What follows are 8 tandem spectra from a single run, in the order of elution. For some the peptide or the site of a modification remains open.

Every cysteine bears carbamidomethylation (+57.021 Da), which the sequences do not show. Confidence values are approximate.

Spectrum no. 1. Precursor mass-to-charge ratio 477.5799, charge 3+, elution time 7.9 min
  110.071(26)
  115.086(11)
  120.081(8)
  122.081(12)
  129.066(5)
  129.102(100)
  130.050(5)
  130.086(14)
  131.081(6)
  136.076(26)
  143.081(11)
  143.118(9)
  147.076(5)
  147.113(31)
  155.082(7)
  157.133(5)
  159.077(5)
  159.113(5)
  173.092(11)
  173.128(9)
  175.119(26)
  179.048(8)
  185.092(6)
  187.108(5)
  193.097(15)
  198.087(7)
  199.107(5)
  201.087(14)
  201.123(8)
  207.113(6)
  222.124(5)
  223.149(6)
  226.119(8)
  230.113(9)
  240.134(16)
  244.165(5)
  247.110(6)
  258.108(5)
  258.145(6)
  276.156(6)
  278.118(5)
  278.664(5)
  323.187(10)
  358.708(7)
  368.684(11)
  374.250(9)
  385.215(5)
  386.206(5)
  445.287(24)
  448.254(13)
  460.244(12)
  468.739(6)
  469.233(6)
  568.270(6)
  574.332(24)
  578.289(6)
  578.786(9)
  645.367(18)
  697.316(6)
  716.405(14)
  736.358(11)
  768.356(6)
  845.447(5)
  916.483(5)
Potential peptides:
* KEEEAQAARVDGK (prob. 0.90)
Fragment ions:
  110.071(26) <none>
  115.086(11) <none>
  120.081(8) <none>
  122.081(12) <none>
  129.066(5) <none>
  129.102(100) <y1-H2O>
  130.050(5) <none>
  130.086(14) <y1-NH3>
  131.081(6) <none>
  136.076(26) <none>
  143.081(11) <none>
  143.118(9) <none>
  147.076(5) <none>
  147.113(31) <y1>
  155.082(7) <none>
  157.133(5) <none>
  159.077(5) <none>
  159.113(5) <none>
  173.092(11) <none>
  173.128(9) <none>
  175.119(26) <none>
  179.048(8) <none>
  185.092(6) <b3-H2O^2>
  187.108(5) <y2-NH3>
  193.097(15) <none>
  198.087(7) <none>
  199.107(5) <none>
  201.087(14) <none>
  201.123(8) <none>
  207.113(6) <none>
  222.124(5) <none>
  223.149(6) <none>
  226.119(8) <none>
  230.113(9) <none>
  240.134(16) <b2-H2O>
  244.165(5) <none>
  247.110(6) <none>
  258.108(5) <none>
  258.145(6) <b2>
  276.156(6) <none>
  278.118(5) <none>
  278.664(5) <y5-H2O^2>
  323.187(10) <y6^2>
  358.708(7) <y7^2>
  368.684(11) <none>
  374.250(9) <none>
  385.215(5) <none>
  386.206(5) <none>
  445.287(24) <none>
  448.254(13) <none>
  460.244(12) <none>
  468.739(6) <none>
  469.233(6) <none>
  568.270(6) <none>
  574.332(24) <y5>
  578.289(6) <y11-H2O^2>
  578.786(9) <y11-NH3^2>
  645.367(18) <y6>
  697.316(6) <b6-H2O>
  716.405(14) <y7>
  736.358(11) <none>
  768.356(6) <b7-H2O>
  845.447(5) <none>
  916.483(5) <none>

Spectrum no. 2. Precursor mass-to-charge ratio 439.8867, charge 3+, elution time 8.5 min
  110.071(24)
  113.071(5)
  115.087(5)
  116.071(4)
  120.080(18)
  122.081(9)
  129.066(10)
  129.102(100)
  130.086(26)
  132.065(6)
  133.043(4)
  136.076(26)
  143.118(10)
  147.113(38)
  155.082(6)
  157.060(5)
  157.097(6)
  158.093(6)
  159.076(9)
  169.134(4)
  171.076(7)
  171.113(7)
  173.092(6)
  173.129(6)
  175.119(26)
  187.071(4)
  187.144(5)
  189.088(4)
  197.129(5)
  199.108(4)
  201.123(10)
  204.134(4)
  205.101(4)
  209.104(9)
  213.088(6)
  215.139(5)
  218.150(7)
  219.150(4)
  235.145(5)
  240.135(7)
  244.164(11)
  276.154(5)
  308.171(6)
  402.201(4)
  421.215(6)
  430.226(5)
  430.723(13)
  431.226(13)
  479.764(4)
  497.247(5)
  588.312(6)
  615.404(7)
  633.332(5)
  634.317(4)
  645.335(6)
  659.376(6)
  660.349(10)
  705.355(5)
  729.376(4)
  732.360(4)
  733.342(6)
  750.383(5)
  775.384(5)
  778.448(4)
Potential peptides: no reliable match

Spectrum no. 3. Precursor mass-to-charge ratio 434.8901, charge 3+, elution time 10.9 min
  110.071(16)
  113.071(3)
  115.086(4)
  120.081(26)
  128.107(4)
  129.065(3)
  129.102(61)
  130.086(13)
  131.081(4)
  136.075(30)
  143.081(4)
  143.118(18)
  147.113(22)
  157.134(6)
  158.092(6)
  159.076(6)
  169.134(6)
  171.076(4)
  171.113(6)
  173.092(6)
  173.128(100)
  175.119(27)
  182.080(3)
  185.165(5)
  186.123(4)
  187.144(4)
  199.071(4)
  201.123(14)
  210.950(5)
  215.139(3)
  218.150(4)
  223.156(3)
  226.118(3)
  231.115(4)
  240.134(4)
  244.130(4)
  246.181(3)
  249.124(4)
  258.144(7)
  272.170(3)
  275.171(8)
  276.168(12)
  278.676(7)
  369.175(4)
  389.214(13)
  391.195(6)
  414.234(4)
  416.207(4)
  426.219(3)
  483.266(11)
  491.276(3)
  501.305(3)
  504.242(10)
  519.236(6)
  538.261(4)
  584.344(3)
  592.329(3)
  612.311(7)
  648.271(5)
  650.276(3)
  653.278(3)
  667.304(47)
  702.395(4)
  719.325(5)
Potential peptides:
* AVKDGLAEDEQK (prob. 0.95)
Fragment ions:
  110.071(16) <none>
  113.071(3) <none>
  115.086(4) <none>
  120.081(26) <none>
  128.107(4) <none>
  129.065(3) <none>
  129.102(61) <y1-H2O>
  130.086(13) <y1-NH3>
  131.081(4) <none>
  136.075(30) <none>
  143.081(4) <none>
  143.118(18) <a2>
  147.113(22) <y1>
  157.134(6) <none>
  158.092(6) <none>
  159.076(6) <none>
  169.134(6) <none>
  171.076(4) <none>
  171.113(6) <b2>
  173.092(6) <none>
  173.128(100) <none>
  175.119(27) <none>
  182.080(3) <none>
  185.165(5) <none>
  186.123(4) <none>
  187.144(4) <none>
  199.071(4) <none>
  201.123(14) <none>
  210.950(5) <none>
  215.139(3) <none>
  218.150(4) <none>
  223.156(3) <none>
  226.118(3) <none>
  231.115(4) <none>
  240.134(4) <none>
  244.130(4) <none>
  246.181(3) <none>
  249.124(4) <none>
  258.144(7) <y2-NH3>
  272.170(3) <none>
  275.171(8) <y2>
  276.168(12) <none>
  278.676(7) <none>
  369.175(4) <none>
  389.214(13) <none>
  391.195(6) <none>
  414.234(4) <b4>
  416.207(4) <none>
  426.219(3) <none>
  483.266(11) <none>
  491.276(3) <none>
  501.305(3) <none>
  504.242(10) <none>
  519.236(6) <y4>
  538.261(4) <none>
  584.344(3) <b6>
  592.329(3) <none>
  612.311(7) <none>
  648.271(5) <y5>
  650.276(3) <none>
  653.278(3) <none>
  667.304(47) <none>
  702.395(4) <none>
  719.325(5) <y6>

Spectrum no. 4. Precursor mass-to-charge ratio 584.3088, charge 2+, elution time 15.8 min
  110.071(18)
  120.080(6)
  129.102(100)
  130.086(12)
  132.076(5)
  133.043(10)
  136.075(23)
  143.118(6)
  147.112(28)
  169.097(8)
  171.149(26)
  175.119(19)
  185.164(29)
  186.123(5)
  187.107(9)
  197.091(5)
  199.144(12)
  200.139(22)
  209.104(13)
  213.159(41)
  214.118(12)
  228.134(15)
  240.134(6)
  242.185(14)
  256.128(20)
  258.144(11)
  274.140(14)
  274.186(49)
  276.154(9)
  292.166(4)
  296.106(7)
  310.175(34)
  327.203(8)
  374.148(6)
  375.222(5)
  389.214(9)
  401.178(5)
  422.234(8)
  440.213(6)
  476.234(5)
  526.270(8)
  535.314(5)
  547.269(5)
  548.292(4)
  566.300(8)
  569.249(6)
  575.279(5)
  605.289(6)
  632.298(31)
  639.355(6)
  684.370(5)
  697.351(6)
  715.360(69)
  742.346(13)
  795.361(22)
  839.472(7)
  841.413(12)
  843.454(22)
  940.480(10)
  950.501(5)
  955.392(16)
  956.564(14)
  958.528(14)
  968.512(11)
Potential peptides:
* NIVVHSEDVR (prob. 0.95)
Fragment ions:
  110.071(18) <imm H>
  120.080(6) <none>
  129.102(100) <none>
  130.086(12) <none>
  132.076(5) <none>
  133.043(10) <none>
  136.075(23) <none>
  143.118(6) <none>
  147.112(28) <none>
  169.097(8) <none>
  171.149(26) <none>
  175.119(19) <y1>
  185.164(29) <none>
  186.123(5) <none>
  187.107(9) <none>
  197.091(5) <none>
  199.144(12) <none>
  200.139(22) <a2>
  209.104(13) <none>
  213.159(41) <none>
  214.118(12) <none>
  228.134(15) <b2>
  240.134(6) <none>
  242.185(14) <none>
  256.128(20) <none>
  258.144(11) <none>
  274.140(14) <none>
  274.186(49) <y2>
  276.154(9) <none>
  292.166(4) <none>
  296.106(7) <none>
  310.175(34) <b3-NH3>
  327.203(8) <b3>
  374.148(6) <none>
  375.222(5) <none>
  389.214(9) <y3>
  401.178(5) <none>
  422.234(8) <none>
  440.213(6) <none>
  476.234(5) <none>
  526.270(8) <none>
  535.314(5) <none>
  547.269(5) <none>
  548.292(4) <none>
  566.300(8) <none>
  569.249(6) <none>
  575.279(5) <none>
  605.289(6) <y5>
  632.298(31) <none>
  639.355(6) <none>
  684.370(5) <none>
  697.351(6) <none>
  715.360(69) <none>
  742.346(13) <y6>
  795.361(22) <none>
  839.472(7) <none>
  841.413(12) <y7>
  843.454(22) <none>
  940.480(10) <y8>
  950.501(5) <none>
  955.392(16) <none>
  956.564(14) <none>
  958.528(14) <none>
  968.512(11) <none>

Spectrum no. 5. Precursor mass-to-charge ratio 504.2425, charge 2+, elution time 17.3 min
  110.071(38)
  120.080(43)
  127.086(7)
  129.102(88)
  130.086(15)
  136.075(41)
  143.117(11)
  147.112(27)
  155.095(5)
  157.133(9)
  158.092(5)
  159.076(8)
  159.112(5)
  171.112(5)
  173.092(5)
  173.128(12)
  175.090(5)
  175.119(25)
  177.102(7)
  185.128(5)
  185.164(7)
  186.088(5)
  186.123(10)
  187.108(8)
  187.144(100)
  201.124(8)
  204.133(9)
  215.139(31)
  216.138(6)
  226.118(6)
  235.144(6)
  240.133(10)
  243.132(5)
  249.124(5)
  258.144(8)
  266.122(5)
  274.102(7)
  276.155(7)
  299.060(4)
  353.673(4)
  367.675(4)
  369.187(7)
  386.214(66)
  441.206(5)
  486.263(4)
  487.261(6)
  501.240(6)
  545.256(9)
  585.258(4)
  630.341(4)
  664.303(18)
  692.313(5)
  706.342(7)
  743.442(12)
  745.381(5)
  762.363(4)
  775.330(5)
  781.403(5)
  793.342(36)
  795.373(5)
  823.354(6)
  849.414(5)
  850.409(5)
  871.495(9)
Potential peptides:
* TIEYDPNR (prob. 0.45)
* TLEYDPNR (prob. 0.45)
Fragment ions (top candidate):
  110.071(38) <none>
  120.080(43) <none>
  127.086(7) <none>
  129.102(88) <none>
  130.086(15) <none>
  136.075(41) <imm Y>
  143.117(11) <none>
  147.112(27) <none>
  155.095(5) <none>
  157.133(9) <none>
  158.092(5) <y1-NH3>
  159.076(8) <none>
  159.112(5) <none>
  171.112(5) <none>
  173.092(5) <none>
  173.128(12) <none>
  175.090(5) <none>
  175.119(25) <y1>
  177.102(7) <none>
  185.128(5) <none>
  185.164(7) <none>
  186.088(5) <none>
  186.123(10) <none>
  187.108(8) <none>
  187.144(100) <a2>
  201.124(8) <none>
  204.133(9) <none>
  215.139(31) <b2>
  216.138(6) <none>
  226.118(6) <none>
  235.144(6) <none>
  240.133(10) <none>
  243.132(5) <none>
  249.124(5) <none>
  258.144(8) <none>
  266.122(5) <none>
  274.102(7) <none>
  276.155(7) <none>
  299.060(4) <none>
  353.673(4) <none>
  367.675(4) <none>
  369.187(7) <y3-NH3>
  386.214(66) <y3>
  441.206(5) <none>
  486.263(4) <none>
  487.261(6) <none>
  501.240(6) <y4>
  545.256(9) <none>
  585.258(4) <none>
  630.341(4) <none>
  664.303(18) <y5>
  692.313(5) <none>
  706.342(7) <none>
  743.442(12) <none>
  745.381(5) <none>
  762.363(4) <none>
  775.330(5) <y6-H2O>
  781.403(5) <none>
  793.342(36) <y6>
  795.373(5) <none>
  823.354(6) <none>
  849.414(5) <none>
  850.409(5) <none>
  871.495(9) <none>

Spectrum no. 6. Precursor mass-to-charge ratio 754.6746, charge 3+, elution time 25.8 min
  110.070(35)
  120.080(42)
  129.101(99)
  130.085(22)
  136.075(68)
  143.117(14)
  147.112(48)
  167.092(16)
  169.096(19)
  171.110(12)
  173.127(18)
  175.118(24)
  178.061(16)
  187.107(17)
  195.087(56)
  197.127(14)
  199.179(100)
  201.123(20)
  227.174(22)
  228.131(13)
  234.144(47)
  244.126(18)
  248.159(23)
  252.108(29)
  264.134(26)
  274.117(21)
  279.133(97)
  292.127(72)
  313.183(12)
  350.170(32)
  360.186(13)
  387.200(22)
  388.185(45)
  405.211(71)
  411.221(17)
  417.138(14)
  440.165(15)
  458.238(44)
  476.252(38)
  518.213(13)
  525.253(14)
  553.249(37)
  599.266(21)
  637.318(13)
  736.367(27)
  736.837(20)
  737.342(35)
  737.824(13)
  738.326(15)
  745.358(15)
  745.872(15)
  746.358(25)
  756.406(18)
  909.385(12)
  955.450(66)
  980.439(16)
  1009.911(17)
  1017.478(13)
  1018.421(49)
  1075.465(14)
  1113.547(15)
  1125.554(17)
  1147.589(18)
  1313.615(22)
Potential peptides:
* IIGDNTDKHCQAYFSYDSK (prob. 0.90)
Fragment ions:
  110.070(35) <imm H>
  120.080(42) <imm F>
  129.101(99) <y1-H2O>
  130.085(22) <y1-NH3>
  136.075(68) <imm Y>
  143.117(14) <none>
  147.112(48) <y1>
  167.092(16) <none>
  169.096(19) <none>
  171.110(12) <none>
  173.127(18) <none>
  175.118(24) <none>
  178.061(16) <none>
  187.107(17) <none>
  195.087(56) <none>
  197.127(14) <none>
  199.179(100) <a2>
  201.123(20) <none>
  227.174(22) <b2>
  228.131(13) <none>
  234.144(47) <y2>
  244.126(18) <none>
  248.159(23) <none>
  252.108(29) <none>
  264.134(26) <none>
  274.117(21) <none>
  279.133(97) <none>
  292.127(72) <none>
  313.183(12) <none>
  350.170(32) <none>
  360.186(13) <none>
  387.200(22) <none>
  388.185(45) <none>
  405.211(71) <none>
  411.221(17) <none>
  417.138(14) <none>
  440.165(15) <none>
  458.238(44) <none>
  476.252(38) <none>
  518.213(13) <none>
  525.253(14) <none>
  553.249(37) <none>
  599.266(21) <y5>
  637.318(13) <none>
  736.367(27) <none>
  736.837(20) <none>
  737.342(35) <none>
  737.824(13) <none>
  738.326(15) <none>
  745.358(15) <none>
  745.872(15) <none>
  746.358(25) <none>
  756.406(18) <none>
  909.385(12) <y7>
  955.450(66) <none>
  980.439(16) <y8>
  1009.911(17) <y17-NH3^2>
  1017.478(13) <none>
  1018.421(49) <y17^2>
  1075.465(14) <none>
  1113.547(15) <none>
  1125.554(17) <none>
  1147.589(18) <none>
  1313.615(22) <none>

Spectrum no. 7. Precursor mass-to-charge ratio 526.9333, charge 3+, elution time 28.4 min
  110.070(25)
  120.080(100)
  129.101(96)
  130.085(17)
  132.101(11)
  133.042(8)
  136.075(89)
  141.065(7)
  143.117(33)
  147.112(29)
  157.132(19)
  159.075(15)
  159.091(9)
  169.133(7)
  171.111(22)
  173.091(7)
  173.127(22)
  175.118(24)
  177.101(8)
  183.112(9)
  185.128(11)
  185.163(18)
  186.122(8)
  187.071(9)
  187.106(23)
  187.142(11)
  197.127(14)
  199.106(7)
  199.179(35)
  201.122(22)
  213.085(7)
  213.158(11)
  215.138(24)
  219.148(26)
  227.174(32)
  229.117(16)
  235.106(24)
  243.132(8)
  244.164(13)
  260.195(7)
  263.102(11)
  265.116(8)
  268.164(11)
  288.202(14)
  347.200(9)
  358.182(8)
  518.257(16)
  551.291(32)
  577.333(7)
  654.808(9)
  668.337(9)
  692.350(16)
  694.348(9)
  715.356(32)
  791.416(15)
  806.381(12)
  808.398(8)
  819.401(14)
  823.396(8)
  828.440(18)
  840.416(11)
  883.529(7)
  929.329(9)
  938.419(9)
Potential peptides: no peptide assigned

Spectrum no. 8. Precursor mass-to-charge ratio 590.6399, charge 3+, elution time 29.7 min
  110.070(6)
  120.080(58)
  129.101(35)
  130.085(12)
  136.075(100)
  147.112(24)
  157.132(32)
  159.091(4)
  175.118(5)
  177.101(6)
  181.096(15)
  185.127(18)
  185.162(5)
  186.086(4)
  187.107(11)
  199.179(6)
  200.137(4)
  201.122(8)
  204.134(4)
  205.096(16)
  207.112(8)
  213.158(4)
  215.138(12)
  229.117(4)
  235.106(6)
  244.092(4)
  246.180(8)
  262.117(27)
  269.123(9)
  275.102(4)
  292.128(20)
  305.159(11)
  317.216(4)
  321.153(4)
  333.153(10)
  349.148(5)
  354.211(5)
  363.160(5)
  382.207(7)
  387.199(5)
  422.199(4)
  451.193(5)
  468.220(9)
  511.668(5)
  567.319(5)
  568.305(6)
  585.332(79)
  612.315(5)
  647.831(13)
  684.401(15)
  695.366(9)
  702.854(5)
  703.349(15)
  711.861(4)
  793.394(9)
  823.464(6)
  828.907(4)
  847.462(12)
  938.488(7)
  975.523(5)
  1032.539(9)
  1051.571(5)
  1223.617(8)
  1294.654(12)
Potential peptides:
* LAYQAGNVDKAESYLK (prob. 0.90)
Fragment ions:
  110.070(6) <none>
  120.080(58) <none>
  129.101(35) <y1-H2O>
  130.085(12) <y1-NH3>
  136.075(100) <imm Y>
  147.112(24) <y1>
  157.132(32) <a2>
  159.091(4) <none>
  175.118(5) <none>
  177.101(6) <none>
  181.096(15) <none>
  185.127(18) <b2>
  185.162(5) <none>
  186.086(4) <none>
  187.107(11) <none>
  199.179(6) <none>
  200.137(4) <none>
  201.122(8) <none>
  204.134(4) <none>
  205.096(16) <none>
  207.112(8) <none>
  213.158(4) <none>
  215.138(12) <none>
  229.117(4) <none>
  235.106(6) <none>
  244.092(4) <none>
  246.180(8) <none>
  262.117(27) <none>
  269.123(9) <none>
  275.102(4) <none>
  292.128(20) <none>
  305.159(11) <none>
  317.216(4) <none>
  321.153(4) <none>
  333.153(10) <none>
  349.148(5) <none>
  354.211(5) <none>
  363.160(5) <none>
  382.207(7) <none>
  387.199(5) <none>
  422.199(4) <none>
  451.193(5) <none>
  468.220(9) <none>
  511.668(5) <none>
  567.319(5) <none>
  568.305(6) <none>
  585.332(79) <none>
  612.315(5) <y11^2>
  647.831(13) <y12^2>
  684.401(15) <none>
  695.366(9) <none>
  702.854(5) <y13-H2O^2>
  703.349(15) <y13-NH3^2>
  711.861(4) <y13^2>
  793.394(9) <y14^2>
  823.464(6) <none>
  828.907(4) <y15^2>
  847.462(12) <none>
  938.488(7) <none>
  975.523(5) <none>
  1032.539(9) <none>
  1051.571(5) <none>
  1223.617(8) <y11>
  1294.654(12) <y12>

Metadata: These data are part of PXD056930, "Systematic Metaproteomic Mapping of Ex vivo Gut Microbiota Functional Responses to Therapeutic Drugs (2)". The study tests how 312 therapeutic compounds affect the metaproteomes of six ex vivo cultured human gut microbiota, looking at functional redundancy and antimicrobial resistance proteins. This deposit holds two label-free runs from the drug-screen plates. Ex vivo fecal microbiota cultured with drugs; proteins trypsin-digested; label-free nanoLC-MS/MS on C18 tip column, 1 h gradient, Orbitrap Exploris 480, DDA top-15 HCD. Conditions of this sample: organism: human gut metagenome; material: feces (ex vivo cultured gut microbiota). Digestion protease: trypsin. The instrument in this experiment was Orbitrap Exploris 480; ions were fragmented by HCD.